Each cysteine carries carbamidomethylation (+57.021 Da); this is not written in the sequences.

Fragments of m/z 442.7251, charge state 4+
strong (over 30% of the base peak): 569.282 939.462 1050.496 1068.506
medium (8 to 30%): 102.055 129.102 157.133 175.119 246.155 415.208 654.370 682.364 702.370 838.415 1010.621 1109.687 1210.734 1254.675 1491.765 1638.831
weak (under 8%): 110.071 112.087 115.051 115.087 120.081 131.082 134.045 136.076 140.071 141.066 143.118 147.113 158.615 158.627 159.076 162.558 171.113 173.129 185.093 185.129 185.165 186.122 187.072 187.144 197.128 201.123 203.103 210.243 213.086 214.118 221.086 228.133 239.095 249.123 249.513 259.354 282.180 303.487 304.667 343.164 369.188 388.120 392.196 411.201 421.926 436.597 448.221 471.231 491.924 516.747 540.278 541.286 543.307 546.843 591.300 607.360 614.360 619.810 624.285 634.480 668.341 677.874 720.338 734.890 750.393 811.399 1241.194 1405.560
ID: EFRPGIETTERNYR - very strong
Mods: none | Molecular formula: C76H118N24O25 | Calculated mass: 1766.8700 Da | Bond coverage: 11 of 13 | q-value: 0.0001 | From protein: Glycerol kinase (glpK, P0A6F4) | Species: Escherichia coli | Measured neutral mass: 1766.871 Da | Order taken from the database: R11-Y13
Peak assignments: 102.06 [a1+], 112.09 [imm(R-NH3)], 120.08 [imm(F)], 136.08 [imm(Y)], 143.12 [internal-GI-CO], 171.11 [internal-GI], 175.12 [y1+], 185.09 [internal-TT-H2O], 203.10 [internal-TT], 249.12 [a2+], 304.67 [y4++], 369.19 [y5++], 411.20 [y6-NH3++], 569.28 [b5-H2O+], 591.30 [y9++], 619.81 [y10++], 668.34 [y11++], 682.36 [b6-H2O+], 720.34 [y5-NH3+], 838.42 [y6+], 939.46 [y7+], 1050.50 [y8-H2O+], 1068.51 [y8+], 1491.77 [y12+], 1638.83 [y13+]

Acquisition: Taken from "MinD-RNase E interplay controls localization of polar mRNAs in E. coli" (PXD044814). The analysed material came from Escherichia coli. The study asks which proteins localize E. coli mRNAs to the cell poles. Polar transcripts tagged with MS2 binding sites, or an untagged binding-site control, were expressed in a minicell-producing strain. Proteins bound to MS2-GFP were pulled down from purified minicells with anti-GFP and identified by LC-MS/MS. Sample details: strain: chi1488 (minicell-producing); material: minicells (cell poles); extract: anti-GFP pull-down of MS2-GFP-bound RNA, on-bead tryptic digest. Digestion: trypsin. The mass spectrometer used for acquisition was Q Exactive Plus. Where isotope peaks gave a fragment's charge, it was converted to its singly charged m/z.